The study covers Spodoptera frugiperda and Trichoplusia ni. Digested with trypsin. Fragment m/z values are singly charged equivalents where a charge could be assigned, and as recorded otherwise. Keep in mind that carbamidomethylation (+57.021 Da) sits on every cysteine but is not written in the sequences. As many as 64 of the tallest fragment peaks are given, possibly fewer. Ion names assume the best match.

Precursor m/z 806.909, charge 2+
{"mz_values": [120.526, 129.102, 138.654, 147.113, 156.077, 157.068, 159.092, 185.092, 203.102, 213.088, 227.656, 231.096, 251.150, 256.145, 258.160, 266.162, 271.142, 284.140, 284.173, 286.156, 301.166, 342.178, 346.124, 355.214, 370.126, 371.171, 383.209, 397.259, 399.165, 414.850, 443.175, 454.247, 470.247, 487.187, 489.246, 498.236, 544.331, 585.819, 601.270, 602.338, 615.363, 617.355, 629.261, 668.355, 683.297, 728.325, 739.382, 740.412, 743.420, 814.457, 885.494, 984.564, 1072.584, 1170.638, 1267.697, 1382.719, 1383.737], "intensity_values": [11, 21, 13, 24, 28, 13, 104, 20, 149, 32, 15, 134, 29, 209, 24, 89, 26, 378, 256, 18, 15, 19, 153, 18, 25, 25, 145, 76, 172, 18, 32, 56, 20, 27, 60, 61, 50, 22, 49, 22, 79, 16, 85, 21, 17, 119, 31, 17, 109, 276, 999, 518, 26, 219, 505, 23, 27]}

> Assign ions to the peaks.
129.102: y1-H2O
147.113: y1
159.092: immonium W
203.102: a2
213.088: b2-H2O
231.096: b2
251.150: int. IH
256.145: int. PW-CO
258.160: int. WV-CO
266.162: y2-H2O
271.142: int. AAQ
284.140: int. PW
284.173: y2
286.156: int. WV
342.178: int. AAQA
346.124: b3
383.209: int. PWV
397.259: y3
399.165: int. DPW
443.175: b4
454.247: int. PWVA
498.236: int. DPWV
544.331: y4
585.819: y10++
615.363: y5
629.261: b5
728.325: b6
743.420: y6
814.457: y7
885.494: y8
984.564: y9
1170.638: y10
1267.697: y11
1382.719: y12

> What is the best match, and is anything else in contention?
TEDPWVAAQAFIHK
Match probability: 99%
Runners-up: -

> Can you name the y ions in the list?
y1, y2, y3, y4, y5, y6, y7, y8, y9, y10, y11 and y12.